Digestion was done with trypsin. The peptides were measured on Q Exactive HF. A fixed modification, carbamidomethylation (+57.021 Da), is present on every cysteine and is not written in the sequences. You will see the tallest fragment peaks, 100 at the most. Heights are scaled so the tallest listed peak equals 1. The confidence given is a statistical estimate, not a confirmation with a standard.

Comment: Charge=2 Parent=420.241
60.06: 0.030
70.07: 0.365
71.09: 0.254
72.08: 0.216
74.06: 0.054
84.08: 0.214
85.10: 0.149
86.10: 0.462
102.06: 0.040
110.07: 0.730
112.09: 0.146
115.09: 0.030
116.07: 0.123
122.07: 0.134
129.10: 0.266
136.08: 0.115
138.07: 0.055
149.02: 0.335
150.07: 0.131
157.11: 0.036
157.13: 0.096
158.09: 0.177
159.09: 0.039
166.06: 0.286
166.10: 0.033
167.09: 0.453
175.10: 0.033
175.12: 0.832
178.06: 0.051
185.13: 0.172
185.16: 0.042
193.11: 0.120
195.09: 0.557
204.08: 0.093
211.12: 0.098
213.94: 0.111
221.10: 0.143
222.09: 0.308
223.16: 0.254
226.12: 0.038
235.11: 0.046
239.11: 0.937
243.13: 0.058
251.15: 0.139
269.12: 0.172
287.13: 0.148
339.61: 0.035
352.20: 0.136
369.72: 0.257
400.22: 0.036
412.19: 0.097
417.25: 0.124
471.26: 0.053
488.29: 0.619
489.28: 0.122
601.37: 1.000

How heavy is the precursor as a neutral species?
838.467 Da = 2 × (m/z − 1.00728).

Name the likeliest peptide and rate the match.
THLAIER, firm

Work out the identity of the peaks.
74.06 a(1), 86.10 immonium L/I, 102.06 immonium E, 110.07 immonium H, 112.09 immonium R-NH3, 157.11 y(1)-H2O, 157.13 int LA-CO, 158.09 y(1)-NH3, 175.12 y(1), 185.13 int LA, 211.12 a(2), 221.10 b(2)-H2O, 223.16 int HL-CO, 239.11 b(2), 243.13 int IE, 251.15 int HL, 287.13 y(2)-NH3, 352.20 b(3), 369.72 y(6)++, 400.22 y(3)-NH3, 417.25 y(3), 471.26 y(4)-NH3, 488.29 y(4), 601.37 y(5)

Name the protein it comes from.
ATP-dependent RNA helicase SUPV3L1/SUV3 (SAMN04488557_3139, A0A1I7NS09, Hyphomicrobium facile), residues 24 to 30; number of other genes with the same peptide: 1.

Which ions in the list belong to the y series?
y1, y3, y4, y5 and y6.

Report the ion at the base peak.
The ion at m/z 601.37 is y(5), corresponding to the last 5 residues (LAIER), charge 1+.